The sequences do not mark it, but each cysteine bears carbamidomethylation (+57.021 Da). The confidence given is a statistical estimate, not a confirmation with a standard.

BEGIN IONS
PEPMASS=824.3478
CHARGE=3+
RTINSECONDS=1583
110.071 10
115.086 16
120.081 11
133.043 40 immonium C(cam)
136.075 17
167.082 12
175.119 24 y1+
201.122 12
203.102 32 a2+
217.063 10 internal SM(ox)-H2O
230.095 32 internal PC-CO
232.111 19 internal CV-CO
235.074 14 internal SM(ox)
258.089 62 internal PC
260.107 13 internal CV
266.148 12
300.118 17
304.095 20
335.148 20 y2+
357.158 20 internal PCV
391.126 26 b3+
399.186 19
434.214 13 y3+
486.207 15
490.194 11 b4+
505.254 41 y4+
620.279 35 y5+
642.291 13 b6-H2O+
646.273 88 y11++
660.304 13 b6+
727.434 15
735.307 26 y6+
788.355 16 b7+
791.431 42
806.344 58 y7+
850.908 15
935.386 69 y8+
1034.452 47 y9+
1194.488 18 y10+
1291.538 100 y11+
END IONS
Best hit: TECVGLQSM(ox)SAPCVEADDAVCR, almost certain, 99%
Modifications: oxidation on M9
Formula: C96H159N29O39S4
Monoisotopic mass: 2470.0233 Da
Organism: Homo sapiens
Precursor neutral mass: 2470.022 Da
Order not shown by the fragments: T1-C3, G5-L6, S8-A11

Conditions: Species: Homo sapiens. Note that fragmentation was by HCD.